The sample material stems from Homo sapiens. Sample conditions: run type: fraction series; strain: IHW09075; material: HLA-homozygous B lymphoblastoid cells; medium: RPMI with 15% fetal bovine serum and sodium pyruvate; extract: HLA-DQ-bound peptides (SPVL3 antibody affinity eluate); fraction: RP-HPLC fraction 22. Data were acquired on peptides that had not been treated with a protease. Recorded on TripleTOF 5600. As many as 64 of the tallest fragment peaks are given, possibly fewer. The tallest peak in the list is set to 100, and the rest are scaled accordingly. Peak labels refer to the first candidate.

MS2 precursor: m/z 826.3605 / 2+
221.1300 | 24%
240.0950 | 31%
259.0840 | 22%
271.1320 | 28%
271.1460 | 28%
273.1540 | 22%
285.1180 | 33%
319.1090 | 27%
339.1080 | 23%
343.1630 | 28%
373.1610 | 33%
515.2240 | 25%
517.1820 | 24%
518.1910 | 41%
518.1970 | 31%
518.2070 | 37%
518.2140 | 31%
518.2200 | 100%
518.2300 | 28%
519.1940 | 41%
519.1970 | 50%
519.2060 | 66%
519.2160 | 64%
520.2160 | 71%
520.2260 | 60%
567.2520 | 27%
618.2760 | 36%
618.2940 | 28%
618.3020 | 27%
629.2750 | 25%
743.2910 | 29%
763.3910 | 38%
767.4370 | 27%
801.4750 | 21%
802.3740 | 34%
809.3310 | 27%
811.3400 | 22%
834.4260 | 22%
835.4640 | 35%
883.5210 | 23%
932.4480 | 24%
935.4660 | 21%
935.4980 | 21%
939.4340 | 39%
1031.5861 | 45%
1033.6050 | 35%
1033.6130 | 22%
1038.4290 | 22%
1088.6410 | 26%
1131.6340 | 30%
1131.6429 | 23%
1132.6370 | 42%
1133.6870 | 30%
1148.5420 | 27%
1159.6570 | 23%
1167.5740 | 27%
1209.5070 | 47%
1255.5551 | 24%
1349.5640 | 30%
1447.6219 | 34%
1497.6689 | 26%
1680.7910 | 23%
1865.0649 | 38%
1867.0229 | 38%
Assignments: 1209.5070 [y(11)+], 1447.6219 [y(13)-H2O+], 285.1180 [y(2)+], 1349.5640 [b(12)-H2O+], 515.2240 [y(4)+], 1038.4290 [y(9)+]
Best hit: WQQGNVFSCSVMHE
Reliability: 0.90
Precursor error: +8.8 ppm; Bonds covered: 4 of 13